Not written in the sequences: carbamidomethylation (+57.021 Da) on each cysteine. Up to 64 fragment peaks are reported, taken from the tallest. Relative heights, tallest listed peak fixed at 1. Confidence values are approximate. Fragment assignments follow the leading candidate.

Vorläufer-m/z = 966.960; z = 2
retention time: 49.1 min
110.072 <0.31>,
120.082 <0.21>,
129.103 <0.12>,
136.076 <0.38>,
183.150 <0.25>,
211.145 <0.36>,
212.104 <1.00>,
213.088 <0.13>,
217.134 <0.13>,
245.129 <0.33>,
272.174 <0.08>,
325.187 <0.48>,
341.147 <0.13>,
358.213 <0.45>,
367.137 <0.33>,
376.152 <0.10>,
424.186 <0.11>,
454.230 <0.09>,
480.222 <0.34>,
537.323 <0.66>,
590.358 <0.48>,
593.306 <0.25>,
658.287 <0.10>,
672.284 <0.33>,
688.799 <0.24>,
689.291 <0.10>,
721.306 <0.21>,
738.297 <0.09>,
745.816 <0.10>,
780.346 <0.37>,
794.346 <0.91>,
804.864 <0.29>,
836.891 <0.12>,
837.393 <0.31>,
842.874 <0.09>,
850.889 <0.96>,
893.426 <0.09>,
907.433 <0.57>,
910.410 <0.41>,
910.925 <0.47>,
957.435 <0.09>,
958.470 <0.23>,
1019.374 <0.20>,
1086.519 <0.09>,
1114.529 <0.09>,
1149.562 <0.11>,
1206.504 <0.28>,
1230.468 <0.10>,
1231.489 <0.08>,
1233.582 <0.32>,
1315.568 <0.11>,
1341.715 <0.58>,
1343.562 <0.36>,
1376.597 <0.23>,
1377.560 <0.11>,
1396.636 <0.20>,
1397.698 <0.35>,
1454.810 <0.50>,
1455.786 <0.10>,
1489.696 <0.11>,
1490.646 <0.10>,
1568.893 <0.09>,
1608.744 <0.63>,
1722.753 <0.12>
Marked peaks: 590.358 -> y5, 1086.519 -> y9, 1233.582 -> y10 +F, 1396.636 -> y11 +Y, 1608.744 -> y13 +PD, 804.864 -> y13(2+), 1722.753 -> y14 +N, 910.410 -> y15(2+) +P, 211.145 -> b2 +IP, 325.187 -> b3 +N, 1206.504 -> b10, 1343.562 -> b11 +H, 672.284 -> b11(2+), 794.346 -> b13(2+) +PF, 850.889 -> b14(2+) +L, 907.433 -> b15(2+) +L, 183.150 -> a2, 1315.568 -> a11, 212.104 -> int(PN), 213.088 -> int(PD), 217.134 -> int(PF-CO), 245.129 -> int(PF), 358.213 -> int(PFL), 376.152 -> int(PDY), 424.186 -> int(PNPD), 110.072 -> H immonium, 120.082 -> F immonium, 136.076 -> Y immonium
Candidates:
1. IPNPDYFEDDHPFLLT - firm
PTMs: none | Elemental formula: C91H125N19O28 | Monoisotopic mass: 1931.8941 Da | Matched intensity: 58% | Bond coverage: 11 of 15 | Species: Homo sapiens

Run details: Taxonomy: Homo sapiens. The technique used to fragment the peptides was HCD.